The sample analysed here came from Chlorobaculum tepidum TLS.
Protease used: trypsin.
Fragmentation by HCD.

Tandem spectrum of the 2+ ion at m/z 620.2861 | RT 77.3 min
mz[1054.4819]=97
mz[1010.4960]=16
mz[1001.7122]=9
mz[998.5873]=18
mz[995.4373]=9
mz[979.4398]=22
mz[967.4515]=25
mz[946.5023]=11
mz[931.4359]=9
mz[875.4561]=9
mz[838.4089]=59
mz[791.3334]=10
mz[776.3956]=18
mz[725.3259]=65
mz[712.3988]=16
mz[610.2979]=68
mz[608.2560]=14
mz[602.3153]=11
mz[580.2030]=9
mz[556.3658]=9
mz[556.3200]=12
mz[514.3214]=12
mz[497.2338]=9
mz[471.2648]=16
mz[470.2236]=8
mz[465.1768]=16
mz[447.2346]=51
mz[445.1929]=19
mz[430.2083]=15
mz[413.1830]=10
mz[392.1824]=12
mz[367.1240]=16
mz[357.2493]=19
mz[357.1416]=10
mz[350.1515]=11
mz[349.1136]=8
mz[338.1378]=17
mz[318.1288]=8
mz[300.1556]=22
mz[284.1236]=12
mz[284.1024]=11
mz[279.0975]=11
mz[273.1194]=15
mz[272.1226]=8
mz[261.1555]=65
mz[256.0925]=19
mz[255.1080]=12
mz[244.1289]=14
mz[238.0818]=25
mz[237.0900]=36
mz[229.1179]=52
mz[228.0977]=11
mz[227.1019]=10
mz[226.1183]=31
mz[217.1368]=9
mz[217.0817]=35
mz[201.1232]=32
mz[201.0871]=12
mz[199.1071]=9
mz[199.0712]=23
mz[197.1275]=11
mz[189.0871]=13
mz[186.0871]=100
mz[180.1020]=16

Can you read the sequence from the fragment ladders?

Precursor m/z = 620.2861, charge = 2+, neutral mass = 1238.558 Da.

y ladder (C-terminus first), start = water + proton (19.018):
y2 261.1555: +242.1377 = possibly E + L/I, or K + N (order not shown)
y3 447.2346: +186.0791 = W
y4 610.2979: +163.0633 = Y
y5 725.3259: +115.0280 = D
y6 838.4089: +113.0830 = L/I
y7 967.4515: +129.0426 = E
y8 1054.4819: +87.0304 = S
Last y ion to whole peptide (MH+): 185.08 = possibly A + N, or G + Q (order not shown)

Starting from a proton (1.007), the b series reads from the N-terminus:
b2 186.0871: +185.0798 = possibly A + N, or G + Q (order not shown)
b3 273.1194: +87.0323 = S

Putting the steps together: {185.0798}SELDYW{242.1377}. This is not a full sequence. Leu and Ile weigh the same, so both are written L.

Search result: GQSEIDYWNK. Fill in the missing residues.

GQ weighs 185.080, for the gap of 185.0798.
NK weighs 242.138, for the gap of 242.1377.
Its calculated mass is 1238.557 Da, and the precursor gives 1238.558.

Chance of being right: 99%
Identified fragments: 261.1555 y2; 447.2346 y3; 610.2979 y4; 725.3259 y5; 838.4089 y6; 967.4515 y7; 1054.4819 y8; 186.0871 b2; 273.1194 b3; 244.1289 y2-17; 430.2083 y3-17; 255.1080 b3-18; 256.0925 b3-17; 497.2338 b5-18; 189.0871 internal SE-28; 199.0712 internal SE-18; 201.1232 internal ID-28; 217.0817 internal SE; 229.1179 internal ID; 279.0975 internal DY; 350.1515 internal YW; 392.1824 internal IDY; 445.1929 internal SEID; 465.1768 internal DYW